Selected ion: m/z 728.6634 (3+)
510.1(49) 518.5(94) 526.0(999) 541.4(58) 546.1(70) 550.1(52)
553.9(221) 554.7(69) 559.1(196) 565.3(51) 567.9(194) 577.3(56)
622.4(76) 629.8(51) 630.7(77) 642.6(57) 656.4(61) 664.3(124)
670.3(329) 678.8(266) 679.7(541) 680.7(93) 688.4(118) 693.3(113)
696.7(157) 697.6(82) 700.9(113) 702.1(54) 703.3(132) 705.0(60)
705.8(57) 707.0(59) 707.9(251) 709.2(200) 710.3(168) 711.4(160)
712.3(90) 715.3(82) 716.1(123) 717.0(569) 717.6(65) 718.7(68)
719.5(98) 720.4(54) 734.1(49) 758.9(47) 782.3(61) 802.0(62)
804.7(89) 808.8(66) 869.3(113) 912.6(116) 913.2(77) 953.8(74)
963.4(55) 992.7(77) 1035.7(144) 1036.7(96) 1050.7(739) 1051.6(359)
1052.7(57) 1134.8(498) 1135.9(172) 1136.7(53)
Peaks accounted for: 622.4 = y6, 1050.7 = y10, 526.0 = y10²⁺, 696.7 = y13²⁺ +NKV, 804.7 = y15²⁺ +TD, 869.3 = y16²⁺ +E, 912.6 = y17²⁺ +S, 577.3 = b6, 1035.7 = b10, 518.5 = b10²⁺, 1134.8 = b11 +V, 567.9 = b11²⁺, 559.1 = b11-H2O²⁺, 1036.7 = b10+i, 1051.6 = y10+i, 1135.9 = b11+i
Call: ASTTSETDNKVPDESASSETK 99%
Formula: C86H142N24O42 | Theoretical neutral mass: 2182.9713 Da | Mass error: -1.4 ppm | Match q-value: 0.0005 | Organism: Selaginella moellendorffii | Measured neutral mass: 2182.968 Da

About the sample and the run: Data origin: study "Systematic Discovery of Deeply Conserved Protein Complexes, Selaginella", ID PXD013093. The biological source of the sample is Selaginella moellendorffii. The sample: run type: fraction series; material: green tissue; extract: native protein extract, size exclusion chromatography; fraction: SEC fraction 06. Digestion enzyme: trypsin. Measured on Orbitrap Fusion Lumos. Fragment tolerance: 0.5 m/z.